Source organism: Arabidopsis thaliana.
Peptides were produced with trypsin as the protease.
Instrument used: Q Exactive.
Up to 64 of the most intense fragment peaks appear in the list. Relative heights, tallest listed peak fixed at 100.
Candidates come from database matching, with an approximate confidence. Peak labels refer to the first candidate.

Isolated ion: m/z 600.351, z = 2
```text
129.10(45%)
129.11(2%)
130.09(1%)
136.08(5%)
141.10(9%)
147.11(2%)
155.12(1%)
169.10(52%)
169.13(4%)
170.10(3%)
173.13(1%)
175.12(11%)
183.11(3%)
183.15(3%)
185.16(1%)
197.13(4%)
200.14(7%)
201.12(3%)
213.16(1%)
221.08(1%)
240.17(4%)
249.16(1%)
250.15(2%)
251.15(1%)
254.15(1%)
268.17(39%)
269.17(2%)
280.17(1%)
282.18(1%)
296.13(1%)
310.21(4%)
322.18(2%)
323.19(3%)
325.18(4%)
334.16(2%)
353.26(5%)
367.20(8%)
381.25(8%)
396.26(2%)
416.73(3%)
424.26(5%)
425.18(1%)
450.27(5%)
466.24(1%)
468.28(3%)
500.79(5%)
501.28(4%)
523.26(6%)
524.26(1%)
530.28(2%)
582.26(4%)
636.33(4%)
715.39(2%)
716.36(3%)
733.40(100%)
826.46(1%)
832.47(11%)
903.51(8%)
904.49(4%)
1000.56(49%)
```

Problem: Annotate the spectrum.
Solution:
mz,ion
175.12,y1
466.24,y4
523.26,y5
733.40,y7
367.20,y7++
832.47,y8
903.51,y9
1000.56,y10
500.79,y10++
200.14,b2
183.11,b2-NH3
280.17,b3-NH3
450.27,b5-NH3
141.10,int(PA-CO)
169.10,int(PA)
268.17,int(PAV)
310.21,int(VPI)
381.25,int(AVPI)
129.11,imm. R
136.08,imm. Y

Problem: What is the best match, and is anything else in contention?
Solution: AKPAVPIGGAYR (confidence 98%)

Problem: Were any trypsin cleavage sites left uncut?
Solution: Missed cleavages: none.